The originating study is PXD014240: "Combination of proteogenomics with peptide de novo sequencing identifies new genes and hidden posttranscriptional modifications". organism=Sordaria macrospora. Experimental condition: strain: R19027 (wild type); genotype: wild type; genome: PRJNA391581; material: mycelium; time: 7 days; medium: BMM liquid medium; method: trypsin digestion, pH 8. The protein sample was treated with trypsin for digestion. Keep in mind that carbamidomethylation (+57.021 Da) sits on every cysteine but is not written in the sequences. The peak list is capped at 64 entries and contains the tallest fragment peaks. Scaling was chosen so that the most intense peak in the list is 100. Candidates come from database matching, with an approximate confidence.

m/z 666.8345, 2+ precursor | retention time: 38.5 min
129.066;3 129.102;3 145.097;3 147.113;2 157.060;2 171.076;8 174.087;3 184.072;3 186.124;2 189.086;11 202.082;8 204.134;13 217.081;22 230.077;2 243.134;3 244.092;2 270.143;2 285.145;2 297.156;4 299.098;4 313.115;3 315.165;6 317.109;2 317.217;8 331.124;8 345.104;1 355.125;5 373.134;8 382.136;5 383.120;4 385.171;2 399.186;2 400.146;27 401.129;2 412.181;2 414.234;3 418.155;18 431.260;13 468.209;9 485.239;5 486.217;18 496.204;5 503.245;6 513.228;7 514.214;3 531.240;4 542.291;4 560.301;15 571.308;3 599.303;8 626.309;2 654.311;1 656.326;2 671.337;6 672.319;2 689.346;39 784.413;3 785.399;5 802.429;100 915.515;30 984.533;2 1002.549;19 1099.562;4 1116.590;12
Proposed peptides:
1. TDNSIIEENLGK: confident, 99%
Mods: none
Chemical formula: C55H93N15O23
Calculated monoisotopic mass: 1331.6569 Da
Share of listed intensity explained: 88%
Bonds covered: 10 of 11
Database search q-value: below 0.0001
Protein match: 60S ribosomal protein L7 (SMACR_02108, A0A8S8ZG88)
Location: 169-180
Measured neutral mass: 1331.654 Da
Peptide ends: one end was not made by the enzyme
Matched peaks: y1 147.11; y2 204.13; y3 317.22; y4 431.26; y5 560.30; y6 689.35; y7 802.43; y8 915.52; y9 1002.55; y10 1116.59; b2 217.08; b3 331.12; b4 418.16; b5 531.24; y1-H2O 129.10; y2-H2O 186.12; y4-NH3 414.23; y5-H2O 542.29; y6-H2O 671.34; y6-NH3 672.32; y7-H2O 784.41; y7-NH3 785.40; y9-H2O 984.53; y10-NH3 1099.56; b3-H2O 313.12; b4-H2O 400.15; b4-NH3 401.13; b5-H2O 513.23; b5-NH3 514.21; b6-H2O 626.31; a2 189.09; a5 503.25; internal NS-CO 174.09; internal NS-H2O 184.07; internal NS 202.08; internal DN 230.08; internal IE 243.13; internal EN 244.09; internal NSI-H2O 297.16; internal DNS-H2O 299.10; internal NSI 315.17; internal DNS 317.11; internal EEN-H2O 355.13; internal EEN 373.13; internal IEEN 486.22